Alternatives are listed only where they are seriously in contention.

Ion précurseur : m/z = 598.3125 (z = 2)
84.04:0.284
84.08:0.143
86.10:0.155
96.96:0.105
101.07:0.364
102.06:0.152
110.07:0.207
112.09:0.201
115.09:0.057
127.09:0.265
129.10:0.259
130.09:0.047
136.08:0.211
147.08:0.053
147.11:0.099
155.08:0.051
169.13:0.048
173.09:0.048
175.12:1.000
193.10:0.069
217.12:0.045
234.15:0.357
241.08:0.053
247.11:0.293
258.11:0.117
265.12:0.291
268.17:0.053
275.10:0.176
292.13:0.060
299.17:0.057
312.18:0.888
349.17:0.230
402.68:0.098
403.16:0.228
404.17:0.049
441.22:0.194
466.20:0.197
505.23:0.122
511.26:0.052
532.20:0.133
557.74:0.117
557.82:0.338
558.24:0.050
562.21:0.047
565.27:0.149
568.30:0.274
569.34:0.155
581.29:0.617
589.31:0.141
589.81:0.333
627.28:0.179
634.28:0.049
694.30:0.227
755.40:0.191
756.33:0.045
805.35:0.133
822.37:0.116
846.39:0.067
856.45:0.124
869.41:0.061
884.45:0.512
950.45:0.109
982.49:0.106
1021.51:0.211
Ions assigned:
m/z 175.12: y1
m/z 312.18: y2
m/z 884.45: b7
m/z 84.04: immonium E-18
m/z 1021.51: b8
m/z 110.07: immonium H
m/z 112.09: immonium R-17
m/z 441.22: y3
m/z 755.40: b6
m/z 627.28: y5
m/z 569.34: b4
m/z 86.10: immonium L/I
m/z 102.06: immonium E
m/z 589.31: precursor-18^2+
m/z 856.45: a7
m/z 982.49: y8
m/z 869.41: y7
m/z 756.33: y6
Top candidate: [+57.0215]-RLLEGEEHR, probability 75%
Observed mass: 1194.610 Da

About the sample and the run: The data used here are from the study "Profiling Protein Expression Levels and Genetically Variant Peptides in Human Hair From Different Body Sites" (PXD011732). Material from Homo sapiens was analysed. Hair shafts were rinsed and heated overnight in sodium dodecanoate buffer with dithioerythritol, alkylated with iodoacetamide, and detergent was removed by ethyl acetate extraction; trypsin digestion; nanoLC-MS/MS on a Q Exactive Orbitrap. Digest: trypsin. The instrument in this experiment was Q Exactive; ions were fragmented by HCD.